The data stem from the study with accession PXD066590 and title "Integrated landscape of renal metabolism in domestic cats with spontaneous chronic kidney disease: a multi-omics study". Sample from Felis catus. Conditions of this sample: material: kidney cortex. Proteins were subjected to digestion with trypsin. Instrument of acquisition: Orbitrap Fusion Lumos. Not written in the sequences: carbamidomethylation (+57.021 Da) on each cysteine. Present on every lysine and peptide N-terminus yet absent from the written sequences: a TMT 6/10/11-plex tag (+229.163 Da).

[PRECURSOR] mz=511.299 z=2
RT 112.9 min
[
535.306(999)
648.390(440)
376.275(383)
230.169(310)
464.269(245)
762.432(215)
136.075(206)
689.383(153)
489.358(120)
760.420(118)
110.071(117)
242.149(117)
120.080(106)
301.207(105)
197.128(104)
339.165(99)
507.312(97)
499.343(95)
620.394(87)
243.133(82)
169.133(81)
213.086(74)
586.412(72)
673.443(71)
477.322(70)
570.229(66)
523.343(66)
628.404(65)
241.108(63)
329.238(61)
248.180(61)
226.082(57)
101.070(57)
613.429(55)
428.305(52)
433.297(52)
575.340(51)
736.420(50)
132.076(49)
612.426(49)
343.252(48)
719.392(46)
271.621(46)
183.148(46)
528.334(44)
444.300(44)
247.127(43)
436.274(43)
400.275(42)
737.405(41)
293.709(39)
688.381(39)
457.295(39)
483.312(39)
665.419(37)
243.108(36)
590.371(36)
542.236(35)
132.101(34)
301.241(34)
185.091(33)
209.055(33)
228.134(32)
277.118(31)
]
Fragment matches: y1 +L 132.101, b1 +A 301.207, b2 +Y 464.269, b3 +A 535.306, b4 +L 648.390, b5 +N 762.432, y2-H2O 242.149, y2-NH3 243.133, a2 436.274, a3 507.312, a4 620.394, Q immonium 101.070, Y immonium 136.075, cleaved tag 230.169
Proposed peptide: AYALNQL (98%)
Modified residues: only the fixed ones | Explained intensity: 48% | Backbone bonds with an ion: 6 of 6